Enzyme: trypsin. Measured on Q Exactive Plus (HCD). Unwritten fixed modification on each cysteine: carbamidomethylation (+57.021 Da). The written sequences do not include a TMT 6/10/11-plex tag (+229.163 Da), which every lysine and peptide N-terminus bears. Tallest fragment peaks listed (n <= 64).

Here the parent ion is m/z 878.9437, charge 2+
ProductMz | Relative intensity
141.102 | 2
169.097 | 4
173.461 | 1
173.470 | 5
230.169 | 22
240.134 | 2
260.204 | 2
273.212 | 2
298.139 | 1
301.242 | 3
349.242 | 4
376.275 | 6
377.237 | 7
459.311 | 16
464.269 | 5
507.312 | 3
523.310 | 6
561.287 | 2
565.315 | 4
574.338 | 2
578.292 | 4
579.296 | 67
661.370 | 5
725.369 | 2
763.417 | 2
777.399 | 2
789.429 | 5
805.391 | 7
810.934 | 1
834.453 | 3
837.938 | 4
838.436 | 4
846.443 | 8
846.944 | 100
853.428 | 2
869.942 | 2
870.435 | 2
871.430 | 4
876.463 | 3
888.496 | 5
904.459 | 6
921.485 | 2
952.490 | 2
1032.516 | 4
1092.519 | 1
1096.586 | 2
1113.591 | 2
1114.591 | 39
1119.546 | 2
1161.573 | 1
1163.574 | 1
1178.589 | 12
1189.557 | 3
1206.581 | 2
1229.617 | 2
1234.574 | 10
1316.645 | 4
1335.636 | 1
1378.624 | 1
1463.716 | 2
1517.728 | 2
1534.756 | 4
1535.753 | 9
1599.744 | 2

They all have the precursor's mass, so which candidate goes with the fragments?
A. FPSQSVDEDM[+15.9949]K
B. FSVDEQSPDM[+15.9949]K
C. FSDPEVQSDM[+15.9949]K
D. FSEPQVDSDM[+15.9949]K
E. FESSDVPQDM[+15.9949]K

Candidate C.

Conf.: 99%
Peak assignments:
- cleaved tag, 230.169
- a1, 349.242
- y1, 376.275
- b1, 377.237
- y2-CH4SO, 459.311
- b2, 464.269
- y2, 523.310
- b3-H2O, 561.287
- y3-CH4SO, 574.338
- b3, 579.296
- y4-CH4SO, 661.370
- y4, 725.369
- a5, 777.399
- y5-CH4SO, 789.429
- b5, 805.391
- p-CH4SO²⁺, 846.944
- y5, 853.428
- p-H2O²⁺, 869.942
- p-NH3²⁺, 870.435
- a6, 876.463
- y6-CH4SO, 888.496
- b6, 904.459
- y6, 952.490
- b7, 1032.516
- y8-CH4SO, 1114.591
- b8, 1119.546
- y8-NH3, 1161.573
- y8, 1178.589
- a9, 1206.581
- y9-CH4SO, 1229.617
- b9, 1234.574
- y10-CH4SO, 1316.645